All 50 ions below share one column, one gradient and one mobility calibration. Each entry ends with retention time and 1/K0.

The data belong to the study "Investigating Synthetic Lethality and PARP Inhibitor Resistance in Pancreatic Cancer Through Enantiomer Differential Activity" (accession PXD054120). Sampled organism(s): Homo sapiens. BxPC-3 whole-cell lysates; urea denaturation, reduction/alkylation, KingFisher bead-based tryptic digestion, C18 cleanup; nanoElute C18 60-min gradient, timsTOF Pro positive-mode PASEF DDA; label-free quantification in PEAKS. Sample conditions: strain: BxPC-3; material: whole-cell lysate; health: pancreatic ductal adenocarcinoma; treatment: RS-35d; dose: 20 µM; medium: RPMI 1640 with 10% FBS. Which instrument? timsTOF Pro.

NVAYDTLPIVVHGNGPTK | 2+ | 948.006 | 33.7 min | 1.176
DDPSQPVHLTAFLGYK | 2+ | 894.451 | 35.6 min | 1.108
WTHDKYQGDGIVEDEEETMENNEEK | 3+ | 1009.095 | 30.2 min | 0.994
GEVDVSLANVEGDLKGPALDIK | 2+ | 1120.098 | 44.9 min | 1.296
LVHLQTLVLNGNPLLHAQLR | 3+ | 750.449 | 43.6 min | 1.042
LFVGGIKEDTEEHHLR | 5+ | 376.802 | 23.4 min | 0.727
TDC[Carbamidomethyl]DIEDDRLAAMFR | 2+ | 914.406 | 38.5 min | 1.123
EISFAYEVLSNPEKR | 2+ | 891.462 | 37.7 min | 1.169
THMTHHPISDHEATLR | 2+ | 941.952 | 12.9 min | 1.117
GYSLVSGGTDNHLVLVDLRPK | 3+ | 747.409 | 38.3 min | 1.019
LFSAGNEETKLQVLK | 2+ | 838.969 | 32.0 min | 1.165
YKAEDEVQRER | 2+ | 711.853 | 12.7 min | 0.969
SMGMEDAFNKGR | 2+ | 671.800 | 22.9 min | 0.968
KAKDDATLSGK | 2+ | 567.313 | 6.9 min | 0.855
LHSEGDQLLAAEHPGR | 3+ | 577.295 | 21.7 min | 0.873
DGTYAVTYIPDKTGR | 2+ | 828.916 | 28.1 min | 1.116
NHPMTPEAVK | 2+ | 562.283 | 13.9 min | 0.921
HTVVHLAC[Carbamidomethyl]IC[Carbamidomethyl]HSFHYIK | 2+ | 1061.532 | 26.8 min | 1.270
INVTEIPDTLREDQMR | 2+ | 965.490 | 36.8 min | 1.147
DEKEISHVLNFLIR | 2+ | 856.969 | 46.0 min | 1.139
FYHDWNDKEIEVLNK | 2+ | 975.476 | 31.9 min | 1.178
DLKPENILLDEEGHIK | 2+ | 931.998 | 36.7 min | 1.126
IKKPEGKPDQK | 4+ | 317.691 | 6.8 min | 0.690
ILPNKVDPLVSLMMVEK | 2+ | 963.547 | 48.0 min | 1.182
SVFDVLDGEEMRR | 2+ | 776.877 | 40.0 min | 1.067
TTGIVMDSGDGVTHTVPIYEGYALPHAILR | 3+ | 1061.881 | 44.4 min | 1.266
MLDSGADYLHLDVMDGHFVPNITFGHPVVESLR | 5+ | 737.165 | 51.4 min | 1.021
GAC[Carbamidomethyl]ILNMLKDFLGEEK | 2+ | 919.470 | 56.7 min | 1.180
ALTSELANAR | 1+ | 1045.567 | 23.5 min | 1.213
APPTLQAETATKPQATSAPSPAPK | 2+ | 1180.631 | 23.3 min | 1.281
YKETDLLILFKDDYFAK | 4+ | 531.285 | 48.1 min | 0.895
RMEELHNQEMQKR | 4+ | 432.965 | 12.2 min | 0.758
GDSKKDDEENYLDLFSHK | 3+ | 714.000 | 31.6 min | 0.930
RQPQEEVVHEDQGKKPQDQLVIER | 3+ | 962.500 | 20.9 min | 0.997
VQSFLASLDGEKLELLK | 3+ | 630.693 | 46.9 min | 0.967
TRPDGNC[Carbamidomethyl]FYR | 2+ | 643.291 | 16.5 min | 0.917
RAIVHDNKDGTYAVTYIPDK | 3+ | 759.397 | 23.8 min | 0.918
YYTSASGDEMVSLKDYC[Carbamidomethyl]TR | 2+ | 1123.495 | 31.1 min | 1.240
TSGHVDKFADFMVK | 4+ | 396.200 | 28.3 min | 0.775
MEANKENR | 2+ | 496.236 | 5.5 min | 0.815
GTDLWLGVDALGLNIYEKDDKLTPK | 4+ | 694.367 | 50.5 min | 0.973
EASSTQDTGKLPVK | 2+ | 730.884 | 16.5 min | 0.990
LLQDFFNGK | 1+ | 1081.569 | 38.4 min | 1.214
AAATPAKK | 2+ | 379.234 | 4.0 min | 0.743
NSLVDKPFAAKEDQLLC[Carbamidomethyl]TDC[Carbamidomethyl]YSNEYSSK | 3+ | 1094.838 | 35.4 min | 1.115
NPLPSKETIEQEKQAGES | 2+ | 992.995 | 21.4 min | 1.147
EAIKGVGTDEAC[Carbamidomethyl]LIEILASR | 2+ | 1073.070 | 47.9 min | 1.229
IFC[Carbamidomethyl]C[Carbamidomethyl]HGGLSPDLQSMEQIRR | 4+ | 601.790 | 33.3 min | 0.914
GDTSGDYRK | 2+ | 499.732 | 7.0 min | 0.823
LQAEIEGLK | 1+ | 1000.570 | 27.5 min | 1.272